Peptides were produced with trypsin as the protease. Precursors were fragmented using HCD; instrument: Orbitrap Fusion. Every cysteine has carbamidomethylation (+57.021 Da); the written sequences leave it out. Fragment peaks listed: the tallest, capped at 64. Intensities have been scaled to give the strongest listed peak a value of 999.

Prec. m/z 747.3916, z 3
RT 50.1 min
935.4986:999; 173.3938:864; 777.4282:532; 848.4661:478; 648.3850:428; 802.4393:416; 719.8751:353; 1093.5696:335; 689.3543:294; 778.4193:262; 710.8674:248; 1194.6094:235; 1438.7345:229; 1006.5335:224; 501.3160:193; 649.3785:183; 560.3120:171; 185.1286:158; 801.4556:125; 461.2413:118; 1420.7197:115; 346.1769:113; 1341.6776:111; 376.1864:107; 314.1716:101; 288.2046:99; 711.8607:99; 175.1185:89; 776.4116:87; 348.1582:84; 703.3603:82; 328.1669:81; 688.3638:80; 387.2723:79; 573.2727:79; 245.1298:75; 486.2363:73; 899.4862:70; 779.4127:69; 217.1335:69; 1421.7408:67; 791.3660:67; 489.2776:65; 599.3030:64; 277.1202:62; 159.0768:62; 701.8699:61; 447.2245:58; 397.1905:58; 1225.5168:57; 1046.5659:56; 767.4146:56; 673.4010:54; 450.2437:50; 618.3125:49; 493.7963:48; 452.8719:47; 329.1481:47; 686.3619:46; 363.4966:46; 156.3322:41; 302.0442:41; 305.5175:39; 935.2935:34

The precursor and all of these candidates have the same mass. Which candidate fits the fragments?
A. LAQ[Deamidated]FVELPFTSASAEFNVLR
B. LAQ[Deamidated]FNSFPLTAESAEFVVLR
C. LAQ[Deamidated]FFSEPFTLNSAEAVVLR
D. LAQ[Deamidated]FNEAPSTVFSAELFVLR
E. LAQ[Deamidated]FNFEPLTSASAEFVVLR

Candidate A. Matched b and y ion counts: 23 for A, 6 for B, 6 for C, 6 for D and 6 for E.

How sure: 99%
Marked peaks:
175.12: y1 +R
288.20: y2 +L
387.27: y3 +V
501.32: y4 +N
648.39: y5 +F
777.43: y6 +E
848.47: y7 +A
935.50: y8 +S
1006.53: y9 +A
1093.57: y10 +S
1194.61: y11 +T
1341.68: y12 +F
1438.73: y13 +P
719.88: y13^2
776.41: y14^2 +L
185.13: b2 +LA
314.17: b3 +Q[Deamidated]
461.24: b4 +F
560.31: b5 +V
689.35: b6 +E
802.44: b7 +L
899.49: b8 +P
1046.57: b9 +F
1420.72: y13-H2O
710.87: y13-H2O^2
767.41: y14-H2O^2
159.08: SA internal
217.13: PF-CO internal
245.13: PF internal
277.12: Q[Deamidated]F internal
328.17: PFT-H2O internal
346.18: PFT internal
348.16: AQ[Deamidated]F internal
376.19: Q[Deamidated]FV internal
447.22: AQ[Deamidated]FV internal